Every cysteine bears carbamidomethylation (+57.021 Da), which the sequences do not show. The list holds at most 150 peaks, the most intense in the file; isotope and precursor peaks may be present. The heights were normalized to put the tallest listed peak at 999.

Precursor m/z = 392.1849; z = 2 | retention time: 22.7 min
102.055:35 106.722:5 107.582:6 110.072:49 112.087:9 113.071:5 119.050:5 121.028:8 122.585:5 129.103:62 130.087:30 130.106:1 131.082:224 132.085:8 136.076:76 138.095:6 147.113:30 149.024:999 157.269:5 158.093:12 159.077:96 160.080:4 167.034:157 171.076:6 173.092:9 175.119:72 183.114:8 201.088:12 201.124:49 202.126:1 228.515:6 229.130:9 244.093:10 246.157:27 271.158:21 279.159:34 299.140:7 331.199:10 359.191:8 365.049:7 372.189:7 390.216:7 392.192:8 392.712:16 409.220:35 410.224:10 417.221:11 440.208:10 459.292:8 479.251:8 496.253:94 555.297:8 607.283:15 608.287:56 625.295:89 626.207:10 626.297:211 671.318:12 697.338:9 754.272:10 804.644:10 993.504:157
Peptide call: SAESYAR [99%]
Molecular formula: C32H50N10O13 | Calculated mass: 782.3559 Da | Explained intensity: 28% | Bonds covered: 5 of 6 | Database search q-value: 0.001 | Species: Drosophila melanogaster | Observed mass: 782.355 Da | Residues the ladder does not order: S1-A2
Explained peaks: 175.119 is y1 | 246.157 is y2 | 409.220 is y3 | 496.253 is y4 | 625.295 is y5 | 159.077 is b2 | 158.093 is y1-NH3 | 229.130 is y2-NH3 | 607.283 is y5-H2O | 131.082 is a2 | 102.055 is Imm-E | 112.087 is Imm-R-NH3 | 136.076 is Imm-Y | 132.085 is a2 isotope | 160.080 is b2 isotope | 410.224 is y3 isotope

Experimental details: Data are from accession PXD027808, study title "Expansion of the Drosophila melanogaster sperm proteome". The sample comes from Drosophila melanogaster. Sample conditions: strain: w1118; material: sperm from seminal vesicles; time: 7 days old; medium: cornmeal medium. Protein digestion was performed with trypsin. Note that the instrument was Q Exactive.